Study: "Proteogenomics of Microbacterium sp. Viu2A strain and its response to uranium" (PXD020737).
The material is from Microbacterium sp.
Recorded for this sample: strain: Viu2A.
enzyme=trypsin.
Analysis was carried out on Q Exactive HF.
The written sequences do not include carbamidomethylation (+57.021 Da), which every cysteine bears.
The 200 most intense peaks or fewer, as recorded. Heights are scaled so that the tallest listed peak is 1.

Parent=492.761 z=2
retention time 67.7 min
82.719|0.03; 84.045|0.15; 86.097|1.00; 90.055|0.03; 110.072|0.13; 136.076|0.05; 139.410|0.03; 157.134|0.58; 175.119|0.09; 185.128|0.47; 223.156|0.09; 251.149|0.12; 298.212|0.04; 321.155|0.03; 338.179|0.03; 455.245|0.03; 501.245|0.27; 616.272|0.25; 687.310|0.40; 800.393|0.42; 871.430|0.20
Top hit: LALADYYR
Assignment confidence: firm
Mods: none
Elemental formula: C46H69N11O13
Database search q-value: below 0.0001
Measured neutral mass: 983.507 Da
Residues the ladder does not order: none
Fragment matches: y1 (175.119), y2 (338.179), y3 (501.245), y4 (616.272), y5 (687.310), y6 (800.393), y7 (871.430), b2 (185.128), b3 (298.212), y2-NH3 (321.155), a2 (157.134), L/I immonium (86.097), Y immonium (136.076)